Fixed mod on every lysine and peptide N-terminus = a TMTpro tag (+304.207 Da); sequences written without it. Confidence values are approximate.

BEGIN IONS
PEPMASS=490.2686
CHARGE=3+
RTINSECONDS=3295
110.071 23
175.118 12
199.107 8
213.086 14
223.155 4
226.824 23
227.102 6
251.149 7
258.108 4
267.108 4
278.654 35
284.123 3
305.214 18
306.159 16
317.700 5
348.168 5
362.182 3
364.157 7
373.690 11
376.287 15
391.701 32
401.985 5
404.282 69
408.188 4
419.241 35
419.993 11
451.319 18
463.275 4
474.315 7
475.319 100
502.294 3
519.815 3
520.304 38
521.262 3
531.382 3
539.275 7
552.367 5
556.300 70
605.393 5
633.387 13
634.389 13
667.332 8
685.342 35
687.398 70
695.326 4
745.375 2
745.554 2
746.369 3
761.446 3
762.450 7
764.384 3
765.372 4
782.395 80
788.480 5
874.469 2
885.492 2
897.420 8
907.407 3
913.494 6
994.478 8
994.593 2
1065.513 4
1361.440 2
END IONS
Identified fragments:
b2: 475.319
y6: 782.395
y4: 556.300
b4: 687.398
b1: 404.282
y4 2+: 278.654
y5: 685.342
y3: 419.241
y6 2+: 391.701
imm. H: 110.071
cleaved tag: 305.214
y2: 306.159
a1: 376.287
int PD: 213.086
y1: 175.118
int PE-CO: 199.107
y5-H2O: 667.332
y8: 994.478
y7: 897.420
int HL: 251.149
int PEH: 364.157
y4-NH3: 539.275
b6: 913.494
int PE: 227.102
int HL-CO: 223.155
y6-NH3: 765.372
y9: 1065.513
int EH: 267.108
int APD: 284.123
y6-H2O: 764.384
a6: 885.492
Call: VAPDPEHLMR
Confidence in the match: 0.99
Calculated monoisotopic mass: 1467.7829 Da
Precursor error: +0.7 ppm
Matched intensity: 76%
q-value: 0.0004

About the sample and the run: Digestion of the proteins employed trypsin. The instrument in this experiment was Orbitrap Fusion Lumos.